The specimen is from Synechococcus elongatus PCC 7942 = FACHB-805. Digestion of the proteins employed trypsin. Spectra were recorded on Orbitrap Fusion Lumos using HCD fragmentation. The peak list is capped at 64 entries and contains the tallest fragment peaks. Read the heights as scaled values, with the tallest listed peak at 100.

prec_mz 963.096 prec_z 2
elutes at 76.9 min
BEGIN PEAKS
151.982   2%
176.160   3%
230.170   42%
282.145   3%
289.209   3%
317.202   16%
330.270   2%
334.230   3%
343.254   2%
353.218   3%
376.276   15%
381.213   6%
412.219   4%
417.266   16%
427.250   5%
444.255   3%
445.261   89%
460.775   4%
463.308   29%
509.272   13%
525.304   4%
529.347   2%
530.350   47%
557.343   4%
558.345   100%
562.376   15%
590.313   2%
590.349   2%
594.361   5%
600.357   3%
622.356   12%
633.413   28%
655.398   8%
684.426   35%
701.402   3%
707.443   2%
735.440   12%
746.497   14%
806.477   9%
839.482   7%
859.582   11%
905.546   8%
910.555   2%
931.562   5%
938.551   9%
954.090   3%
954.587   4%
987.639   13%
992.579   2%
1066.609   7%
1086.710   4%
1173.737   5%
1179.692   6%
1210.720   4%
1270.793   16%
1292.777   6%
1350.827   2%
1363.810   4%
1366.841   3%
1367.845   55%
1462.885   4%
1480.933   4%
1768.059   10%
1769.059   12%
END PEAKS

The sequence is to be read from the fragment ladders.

With a charge of 2+, the precursor at m/z 963.096 amounts to 1924.177 Da as a neutral molecule.

y series, read from the C-terminus, beginning at water plus a proton (19.018):
y1 376.276: +357.258 = K(+229.16)
y2 463.308: +87.032 = S
y3 562.376: +99.068 = V
y4 633.413: +71.037 = A
y5 746.497: +113.084 = L/I
y6 859.582: +113.085 = L/I
y7 987.639: +128.057 = Q
y8 1086.710: +99.071 = V
y9 1173.737: +87.027 = S
y10 1270.793: +97.056 = P
y11 1367.845: +97.052 = P
y12 1480.933: +113.088 = L/I
Mass difference, last y ion to MH+: 444.25 = a gap that could be N + T, or Q + S, after taking off the terminal +229.16

b series read N-terminus first; origin at a proton (1.007):
b1 317.202: +316.195 = S with the terminal +229.16
b2 445.261: +128.059 = Q
b3 558.345: +113.084 = L/I
b4 655.398: +97.053 = P
b6 839.482: +184.084 = a gap that could be P + S
b7 938.551: +99.069 = V
b8 1066.609: +128.058 = Q
b9 1179.692: +113.083 = L/I
b10 1292.777: +113.085 = L/I
b11 1363.810: +71.033 = A
b12 1462.885: +99.075 = V
Final b -> MH+ less water: 444.29 = a gap that could be K(+229.16) + S

Match = [TMT6plex]-SQLPPSVQLIAVSK[TMT6plex], mass (calc.) = 1924.176 Da. The masses do not tell L from I, so that choice is not read from the ladders.

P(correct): 99%
Labelled peaks: cleaved tag = 230.170 | int(PPS) = 282.145 | a1 = 289.209 | b1 = 317.202 | y1 = 376.276 | int(PPSV) = 381.213 | int(PSVQ) = 412.219 | a2 = 417.266 | b2-H2O = 427.250 | b2 = 445.261 | y2 = 463.308 | int(PPSVQ) = 509.272 | int(PSVQL) = 525.304 | a3 = 530.350 | b3 = 558.345 | y3 = 562.376 | int(PPSVQL) = 622.356 | y4 = 633.413 | b4 = 655.398 | y11^2 = 684.426 | y5 = 746.497 | b6 = 839.482 | y6 = 859.582 | a7 = 910.555 | b7 = 938.551 | parent-H2O^2 = 954.090 | parent-NH3^2 = 954.587 | y7 = 987.639 | b8 = 1066.609 | y8 = 1086.710 | y9 = 1173.737 | b9 = 1179.692 | y10 = 1270.793 | b10 = 1292.777 | y11-NH3 = 1350.827 | b11 = 1363.810 | y11 = 1367.845 | b12 = 1462.885 | y12 = 1480.933